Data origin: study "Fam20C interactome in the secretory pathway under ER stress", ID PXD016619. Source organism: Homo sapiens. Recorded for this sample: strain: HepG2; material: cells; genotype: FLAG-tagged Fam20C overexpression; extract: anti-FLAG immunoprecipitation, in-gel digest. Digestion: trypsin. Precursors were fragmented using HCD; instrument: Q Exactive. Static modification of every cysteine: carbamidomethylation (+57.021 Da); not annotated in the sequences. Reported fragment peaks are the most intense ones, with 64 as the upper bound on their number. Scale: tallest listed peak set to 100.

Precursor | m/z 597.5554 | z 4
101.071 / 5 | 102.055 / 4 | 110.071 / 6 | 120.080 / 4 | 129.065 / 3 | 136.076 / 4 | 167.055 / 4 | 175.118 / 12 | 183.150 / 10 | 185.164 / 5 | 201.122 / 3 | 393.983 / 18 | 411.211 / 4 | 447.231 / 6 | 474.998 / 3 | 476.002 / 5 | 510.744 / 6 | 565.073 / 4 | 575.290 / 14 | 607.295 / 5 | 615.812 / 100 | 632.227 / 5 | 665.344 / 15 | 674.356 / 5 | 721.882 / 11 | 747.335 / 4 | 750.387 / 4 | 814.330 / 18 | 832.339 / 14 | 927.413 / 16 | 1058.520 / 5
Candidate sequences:
  YSHDELSILVPLQQCCRIR (confidence 0.90)
Modified residues: only the fixed ones
Matched intensity: 72%
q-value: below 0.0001
Measured neutral mass: 2386.192 Da
Peak labels: 101.071 is immonium Q; 102.055 is immonium E; 110.071 is immonium H; 136.076 is immonium Y; 175.118 is y1; 201.122 is internal-LS; 510.744 is y7(2+); 607.295 is y9-NH3(2+); 615.812 is y9(2+); 632.227 is b5; 665.344 is y10(2+); 721.882 is y11(2+); 747.335 is y5-NH3; 814.330 is b7-H2O; 832.339 is b7; 927.413 is b8-H2O; 1058.520 is b9